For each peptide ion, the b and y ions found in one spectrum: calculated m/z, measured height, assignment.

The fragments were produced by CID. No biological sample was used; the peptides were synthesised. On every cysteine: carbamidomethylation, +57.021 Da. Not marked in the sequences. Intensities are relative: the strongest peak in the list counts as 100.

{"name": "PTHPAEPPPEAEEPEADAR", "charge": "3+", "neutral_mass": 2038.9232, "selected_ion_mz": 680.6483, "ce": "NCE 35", "mz": [658.3155,704.3230,691.8148,633.2991,627.2935,897.8945,562.7722,787.3581,329.6614,246.1561,916.4007,527.2536,1053.5000,655.7966,987.4378,1382.6223,414.2060,730.3519,1213.5331,494.2225,504.2565,561.2627,852.8892,1124.5371,361.1830,432.2201,462.7323,768.8442,827.4046,840.3810,1253.5797,336.1666,365.6796,433.2194,607.2702,740.3412,933.4130,1116.4803,394.1827,458.7040,804.3629], "intensity": [100.0,71.0,63.0,62.0,38.0,34.0,25.0,19.0,18.0,13.0,13.0,10.0,8.0,7.0,7.0,7.0,6.0,6.0,5.0,4.0,4.0,4.0,4.0,4.0,3.0,3.0,3.0,3.0,3.0,3.0,3.0,2.0,2.0,2.0,2.0,2.0,2.0,2.0,1.0,1.0,1.0], "label": ["y6","y13²⁺","b13²⁺","b6","b12²⁺","b17²⁺","b11²⁺","y7","y6²⁺","y2","y8","b10²⁺","b10","y12²⁺","y9","b13","b8²⁺","b7","y11","y9²⁺","b5","y5","y16²⁺","b11","y3","y4","b9²⁺","y14²⁺","b8","b16²⁺","b12","b3","b7²⁺","b4","y11²⁺","b14²⁺","b18²⁺","y10","y7²⁺","y8²⁺","y15²⁺"]}

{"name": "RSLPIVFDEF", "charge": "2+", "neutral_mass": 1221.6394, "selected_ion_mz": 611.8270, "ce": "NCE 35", "mz": [529.2875,666.4297,1057.5676,813.4981,557.2242,928.5251,464.7662,567.3613,295.1288,333.7185,410.1558,454.2773,357.2245,407.2527,866.4294,656.2926], "intensity": [100.0,39.0,31.0,26.0,19.0,18.0,14.0,8.0,7.0,7.0,7.0,5.0,4.0,3.0,2.0,1.0], "label": ["b9²⁺","b6","b9","b7","y4","b8","b8²⁺","b5","y2","b6²⁺","y3","b4","b3","b7²⁺","y7","y5"]}

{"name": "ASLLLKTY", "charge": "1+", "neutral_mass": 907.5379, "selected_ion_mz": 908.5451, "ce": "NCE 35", "mz": [727.4713,498.3286,385.2445,411.2238,626.4236,524.3079,637.3920,750.4760,272.1605], "intensity": [100.0,38.0,16.0,15.0,14.0,9.0,4.0,3.0,2.0], "label": ["b7","b5","b4","y3","b6","y4","y5","y6","b3"]}

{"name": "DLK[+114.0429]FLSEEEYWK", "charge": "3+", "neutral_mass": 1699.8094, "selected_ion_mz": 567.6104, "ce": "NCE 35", "mz": [736.8564,615.7875,485.7113,542.2533,471.2562,754.3406,731.4086,970.4153,229.1183,496.2554,625.2980,684.8195,883.3832,618.3246,366.2080,333.1921,474.2453,409.7240,538.7666,603.2878,777.8592,793.3985,818.4407,442.1953,377.6740,947.4833], "intensity": [100.0,36.0,32.0,25.0,20.0,17.0,15.0,15.0,13.0,11.0,11.0,9.0,9.0,8.0,7.0,6.0,5.0,4.0,4.0,4.0,4.0,4.0,4.0,3.0,2.0,2.0], "label": ["y10²⁺","y9²⁺","y7²⁺","y8²⁺","b3","y5","b5","y7","b2","y3","y4","b10²⁺","y6","b4","b5²⁺","y2","b7²⁺","b6²⁺","b8²⁺","b9²⁺","b11²⁺","y11²⁺","b6","y6²⁺","y5²⁺","b7"]}

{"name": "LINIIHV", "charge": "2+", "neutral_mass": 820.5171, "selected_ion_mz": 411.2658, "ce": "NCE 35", "mz": [595.3562,227.1754,368.2292,341.2183,481.3133,352.7263,454.3024,255.1452,708.4403,704.4454,298.1818,354.7238,567.3865], "intensity": [100.0,31.0,11.0,7.0,7.0,5.0,5.0,4.0,4.0,2.0,1.0,1.0,1.0], "label": ["y5","b2","y3","b3","y4","b6²⁺","b4","y2","y6","b6","y5²⁺","y6²⁺","b5"]}

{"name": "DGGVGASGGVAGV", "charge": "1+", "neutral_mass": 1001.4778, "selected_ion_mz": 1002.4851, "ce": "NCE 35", "mz": [828.3846,757.3475,885.4061,674.3468,546.2882,830.4366,658.2791,544.2361,459.2562,617.3253,773.4152,887.4581,601.2576,457.2041], "intensity": [100.0,87.0,43.0,30.0,18.0,16.0,8.0,7.0,5.0,5.0,5.0,5.0,3.0,2.0], "label": ["b11","b10","b12","y9","y7","y11","b9","b7","y6","y8","y10","y12","b8","b6"]}